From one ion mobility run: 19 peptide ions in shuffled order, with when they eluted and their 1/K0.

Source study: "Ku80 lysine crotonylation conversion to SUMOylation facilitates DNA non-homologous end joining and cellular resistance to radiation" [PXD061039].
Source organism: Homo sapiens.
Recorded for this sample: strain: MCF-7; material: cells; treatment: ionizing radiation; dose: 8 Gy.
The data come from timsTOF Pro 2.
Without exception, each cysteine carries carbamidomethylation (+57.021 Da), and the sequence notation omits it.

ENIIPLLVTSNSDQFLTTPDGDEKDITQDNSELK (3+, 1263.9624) RT 76.8 min; 1/K0 = 1.185
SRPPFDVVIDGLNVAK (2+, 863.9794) RT 59.0 min; 1/K0 = 1.166
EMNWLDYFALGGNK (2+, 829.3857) RT 80.1 min; 1/K0 = 1.067
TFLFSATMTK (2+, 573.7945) RT 44.6 min; 1/K0 = 0.913
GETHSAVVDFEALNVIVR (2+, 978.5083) RT 63.0 min; 1/K0 = 1.168
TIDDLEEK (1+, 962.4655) RT 10.2 min; 1/K0 = 1.152
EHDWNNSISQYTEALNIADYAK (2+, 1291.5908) RT 66.8 min; 1/K0 = 1.304
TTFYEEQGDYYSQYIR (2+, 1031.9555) RT 49.2 min; 1/K0 = 1.180
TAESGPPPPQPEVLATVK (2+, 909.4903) RT 34.7 min; 1/K0 = 1.124
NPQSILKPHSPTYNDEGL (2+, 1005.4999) RT 29.5 min; 1/K0 = 1.189
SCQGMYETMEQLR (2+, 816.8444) RT 34.8 min; 1/K0 = 1.048
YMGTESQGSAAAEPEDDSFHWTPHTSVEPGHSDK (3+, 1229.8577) RT 29.5 min; 1/K0 = 1.117
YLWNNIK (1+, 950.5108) RT 33.8 min; 1/K0 = 1.250
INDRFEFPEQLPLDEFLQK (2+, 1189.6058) RT 78.5 min; 1/K0 = 1.285
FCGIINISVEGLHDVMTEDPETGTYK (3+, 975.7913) RT 77.1 min; 1/K0 = 1.049
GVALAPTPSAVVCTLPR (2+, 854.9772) RT 53.4 min; 1/K0 = 1.078
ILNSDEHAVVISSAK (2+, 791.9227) RT 18.0 min; 1/K0 = 1.099
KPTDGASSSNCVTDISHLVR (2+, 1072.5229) RT 26.6 min; 1/K0 = 1.227
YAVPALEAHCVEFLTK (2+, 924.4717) RT 51.5 min; 1/K0 = 1.214